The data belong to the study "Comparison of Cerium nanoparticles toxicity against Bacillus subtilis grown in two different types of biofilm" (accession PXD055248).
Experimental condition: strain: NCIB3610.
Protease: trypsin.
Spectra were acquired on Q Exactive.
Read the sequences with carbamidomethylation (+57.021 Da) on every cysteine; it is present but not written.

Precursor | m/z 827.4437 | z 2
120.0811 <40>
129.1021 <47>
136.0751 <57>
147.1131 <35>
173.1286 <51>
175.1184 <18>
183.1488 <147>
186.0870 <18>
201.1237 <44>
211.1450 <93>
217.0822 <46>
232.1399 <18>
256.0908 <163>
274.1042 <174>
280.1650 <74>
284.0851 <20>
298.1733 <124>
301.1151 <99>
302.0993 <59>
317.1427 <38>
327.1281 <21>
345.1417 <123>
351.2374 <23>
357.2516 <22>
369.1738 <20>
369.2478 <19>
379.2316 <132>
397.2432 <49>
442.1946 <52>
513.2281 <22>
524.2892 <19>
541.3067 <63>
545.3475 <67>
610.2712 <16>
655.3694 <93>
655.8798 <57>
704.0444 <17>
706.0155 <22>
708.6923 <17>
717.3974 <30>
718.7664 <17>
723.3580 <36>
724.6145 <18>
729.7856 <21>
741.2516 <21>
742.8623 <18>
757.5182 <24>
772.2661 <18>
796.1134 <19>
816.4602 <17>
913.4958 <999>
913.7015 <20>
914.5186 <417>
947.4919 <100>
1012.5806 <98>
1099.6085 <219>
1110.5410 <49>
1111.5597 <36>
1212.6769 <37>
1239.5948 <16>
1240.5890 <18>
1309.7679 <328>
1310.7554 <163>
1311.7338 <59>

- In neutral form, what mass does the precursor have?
  First m/z − 1.00728, then × 2: 1652.873 Da.

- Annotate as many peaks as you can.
  y1 = 175.1184 | y2 = 232.1399 | y5 = 545.3475 | y7 = 717.3974 | y8 = 816.4602 | y9 = 913.4958 | y10 = 1012.5806 | y11 = 1099.6085 | y12 = 1212.6769 | y13 = 1309.7679 | y13 2+ = 655.3694 | b2 = 217.0822 | b3 = 274.1042 | b4 = 345.1417 | b5 = 442.1946 | y11-H2O 2+ = 541.3067 | b3-H2O = 256.0908 | b4-H2O = 327.1281 | b8-H2O = 723.3580 | int IS-CO = 173.1286 | int PI-CO = 183.1488 | int IS = 201.1237 | int PI = 211.1450 | int PISV = 397.2432

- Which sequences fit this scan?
  DTGAPISVPVGDVTLGR (0.99)